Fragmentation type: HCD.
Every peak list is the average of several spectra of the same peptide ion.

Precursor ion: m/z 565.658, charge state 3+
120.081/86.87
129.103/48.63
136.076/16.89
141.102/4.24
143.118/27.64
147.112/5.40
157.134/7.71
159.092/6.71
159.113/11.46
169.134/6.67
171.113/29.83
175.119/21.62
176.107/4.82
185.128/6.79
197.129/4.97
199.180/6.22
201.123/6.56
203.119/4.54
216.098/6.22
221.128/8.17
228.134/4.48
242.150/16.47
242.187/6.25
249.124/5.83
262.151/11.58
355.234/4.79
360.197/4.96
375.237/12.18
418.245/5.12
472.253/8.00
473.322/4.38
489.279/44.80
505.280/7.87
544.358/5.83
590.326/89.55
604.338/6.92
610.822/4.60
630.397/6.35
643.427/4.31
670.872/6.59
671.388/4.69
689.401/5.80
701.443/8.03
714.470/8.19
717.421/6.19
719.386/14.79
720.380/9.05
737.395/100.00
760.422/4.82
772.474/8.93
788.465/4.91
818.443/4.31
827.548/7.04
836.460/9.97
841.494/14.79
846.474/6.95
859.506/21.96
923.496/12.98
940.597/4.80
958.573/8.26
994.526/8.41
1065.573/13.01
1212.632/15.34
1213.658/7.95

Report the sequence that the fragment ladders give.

With m/z 565.658 and charge 3+, the precursor has a neutral mass of 1693.952 Da.

Here is the y series, read from the C-terminus and starting from water plus a proton (19.018):
y1 175.119: +156.101 = R
y2 262.151: +87.032 = S
y3 375.237: +113.086 = L/I
y4 489.279: +114.042 = N
y5 590.326: +101.047 = T
y6 737.395: +147.069 = F
y7 836.460: +99.065 = V
y8 923.496: +87.036 = S
y9 994.526: +71.030 = A
y10 1065.573: +71.047 = A
y11 1212.632: +147.059 = F
From the last y ion to the whole peptide (MH+): 482.33 = a gap of unknown composition

b series (read from the N-terminus; start 1.007, a proton):
b2 171.113: +170.106 = a mass that would fit A + V, or G + L/I
b3 242.150: +71.037 = A
b4 355.234: +113.084 = L/I
b6 630.397: +275.163 = a mass that would fit F + K
b8 772.474: +142.077 = possibly A + A
b9 859.506: +87.032 = S
b10 958.573: +99.067 = V

From b 355.234, y 1212.632 and the neutral mass: 128.10 = K

So far the sequence reads {170.106}ALKFAASVFTNLSR, with masses in place of the unread parts. Mass does not tell L from I, so L stands for either.

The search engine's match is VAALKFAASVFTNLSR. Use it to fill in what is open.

VA accounts for the 170.106 gap (calc. 170.106).
The whole peptide comes to 1693.952 Da, against 1693.952 measured.

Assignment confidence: high
Matched peaks: 120.081 Imm-F, 143.118 a2, 157.134 int AL-CO, 171.113 b2, 175.119 y1, 185.128 int AL, 201.123 int LS, 216.098 int TN, 221.128 int FT-CO, 228.134 int NL, 242.150 b3, 242.187 int LK, 249.124 int FT, 262.151 y2, 355.234 b4, 360.197 y6-H2O++, 375.237 y3, 418.245 int KFAA, 472.253 y4-NH3, 489.279 y4, 590.326 y5, 630.397 b6, 670.872 y12++, 719.386 y6-H2O, 720.380 y6-H2O isotope, 737.395 y6, 772.474 b8, 836.460 y7, 841.494 b9-H2O, 859.506 b9, 923.496 y8, 958.573 b10, 994.526 y9, 1065.573 y10, 1212.632 y11